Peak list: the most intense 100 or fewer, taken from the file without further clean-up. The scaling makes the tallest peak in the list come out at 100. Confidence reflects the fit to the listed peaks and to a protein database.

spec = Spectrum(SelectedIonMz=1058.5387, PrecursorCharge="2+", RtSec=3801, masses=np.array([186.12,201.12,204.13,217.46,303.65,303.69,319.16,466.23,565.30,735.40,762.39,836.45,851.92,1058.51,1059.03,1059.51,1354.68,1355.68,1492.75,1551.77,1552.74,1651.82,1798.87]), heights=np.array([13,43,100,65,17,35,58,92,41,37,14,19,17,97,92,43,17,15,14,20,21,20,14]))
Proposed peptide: SLVNPNHGTSSSVTGLVFDGK
Conf.: 90%
Alternative assignments: none in contention
Modifications: none
Elemental formula: C91H146N26O32
Monoisotopic mass: 2115.0596 Da
Annotated peaks:
204.13,y2
319.16,y3
466.23,y4
565.30,y5
735.40,y7
836.45,y8
1354.68,y14
851.92,y17^2+
201.12,b2
762.39,b7
1551.77,b16
186.12,y2-18
1798.87,y18-18
1355.68,y14 isotope

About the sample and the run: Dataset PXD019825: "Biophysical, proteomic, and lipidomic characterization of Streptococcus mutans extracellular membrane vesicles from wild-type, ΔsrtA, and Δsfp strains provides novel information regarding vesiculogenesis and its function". Source organism: Streptococcus mutans serotype C. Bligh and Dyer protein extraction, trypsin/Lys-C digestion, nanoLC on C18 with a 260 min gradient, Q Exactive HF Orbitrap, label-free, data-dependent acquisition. Sample conditions: material: cytoplasmic membrane; medium: Terleckyj defined medium; genotype: wild type. Proteins were subjected to digestion with trypsin. Source instrument: Q Exactive HF.